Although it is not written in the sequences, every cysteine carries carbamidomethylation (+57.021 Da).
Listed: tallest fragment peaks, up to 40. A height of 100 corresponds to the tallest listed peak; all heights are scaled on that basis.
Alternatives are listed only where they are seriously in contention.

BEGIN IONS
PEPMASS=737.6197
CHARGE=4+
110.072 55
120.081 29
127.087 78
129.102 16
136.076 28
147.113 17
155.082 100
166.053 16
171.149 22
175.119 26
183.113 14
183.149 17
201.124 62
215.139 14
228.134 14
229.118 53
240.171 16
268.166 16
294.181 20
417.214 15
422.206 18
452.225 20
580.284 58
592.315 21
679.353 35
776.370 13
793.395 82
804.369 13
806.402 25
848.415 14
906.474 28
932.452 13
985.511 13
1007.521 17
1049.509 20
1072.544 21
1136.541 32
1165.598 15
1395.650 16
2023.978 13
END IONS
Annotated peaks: y1 at 175.119 | y3 at 452.225 | y4 at 580.284 | y5 at 679.353 | y6 at 793.395 | y7 at 906.474 | y8 at 1007.521 | y10 at 1165.598 | y12 at 1395.650 | b2 at 155.082 | b3 at 268.166 | y6-NH3 at 776.370 | b20-H2O at 2023.978 | a2 at 127.087 | a3 at 240.171 | LD-CO internal at 201.124 | TL internal at 215.139 | LN internal at 228.134 | LD internal at 229.118 | imm(H) at 110.072 | imm(Y) at 136.076
Call: GPIESADAIHTPIHLDDGTTLNVQNYR [90%]
Error: +0.9 ppm | Backbone bonds with an ion: 11 of 26 | Observed mass: 2946.450 Da | Residues whose order the peaks leave open: G1-P2, E4-L15, G18-T19, N25-Y26

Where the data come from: Species in the dataset: Spodoptera frugiperda and Trichoplusia ni. Experimental condition: strain: Sf21; material: cells; extract: tryptic peptides, high pH reversed-phase prefractionated; method: MaxQuant Andromeda peak list, HCD FTMS. Digestion of the proteins employed trypsin. Fragment m/z values are singly charged equivalents where a charge could be assigned, and as recorded otherwise.